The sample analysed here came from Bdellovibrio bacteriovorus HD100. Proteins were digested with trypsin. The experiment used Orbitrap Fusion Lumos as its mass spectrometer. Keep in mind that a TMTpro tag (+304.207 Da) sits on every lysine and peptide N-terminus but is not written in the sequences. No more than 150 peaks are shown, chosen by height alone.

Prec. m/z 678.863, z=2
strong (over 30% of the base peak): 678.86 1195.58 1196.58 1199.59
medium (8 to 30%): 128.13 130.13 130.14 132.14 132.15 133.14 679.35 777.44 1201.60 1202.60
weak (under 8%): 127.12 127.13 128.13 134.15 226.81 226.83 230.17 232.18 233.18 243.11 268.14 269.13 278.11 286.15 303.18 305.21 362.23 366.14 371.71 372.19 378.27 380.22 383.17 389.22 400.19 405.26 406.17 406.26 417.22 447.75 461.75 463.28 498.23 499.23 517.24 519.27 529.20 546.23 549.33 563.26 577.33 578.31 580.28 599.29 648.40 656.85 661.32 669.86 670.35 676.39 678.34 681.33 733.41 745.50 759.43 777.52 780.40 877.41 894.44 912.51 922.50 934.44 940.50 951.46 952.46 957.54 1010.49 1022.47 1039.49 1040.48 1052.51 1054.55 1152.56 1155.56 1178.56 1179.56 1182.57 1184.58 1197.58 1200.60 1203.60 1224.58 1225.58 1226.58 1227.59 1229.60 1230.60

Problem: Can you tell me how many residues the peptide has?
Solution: Peptide length = 9 residues.

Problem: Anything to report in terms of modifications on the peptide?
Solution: Modifications to report: none.

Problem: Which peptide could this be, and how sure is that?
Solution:
  TGNVTYNQR, 0.99

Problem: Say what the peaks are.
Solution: 303.18: y2; 417.22: y3; 580.28: y4; 681.33: y5; 780.40: y6; 894.44: y7; 951.46: y8; 406.26: b1; 463.28: b2; 577.33: b3; 676.39: b4; 777.44: b5; 940.50: b6; 1054.55: b7; 286.15: y2-NH3; 400.19: y3-NH3; 563.26: y4-NH3; 877.41: y7-NH3; 934.44: y8-NH3; 759.43: b5-H2O; 922.50: b6-H2O; 378.27: a1; 549.33: a3; 648.40: a4; 912.51: a6; 669.86: parent-H2O^2; 670.35: parent-NH3^2; 678.86: parent^2; 372.19: int(GNVT); 406.17: int(YNQ); 305.21: intact tag; 127.12: tag reporter; 127.13: tag reporter; 128.13: tag reporter; 128.13: tag reporter; 130.13: tag reporter; 130.14: tag reporter; 132.14: tag reporter; 132.15: tag reporter; 133.14: tag reporter; 134.15: tag reporter; 952.46: y8 M+1

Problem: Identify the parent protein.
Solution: Uncharacterized protein (Bd0319, Q6MQY3), residues 125 to 133.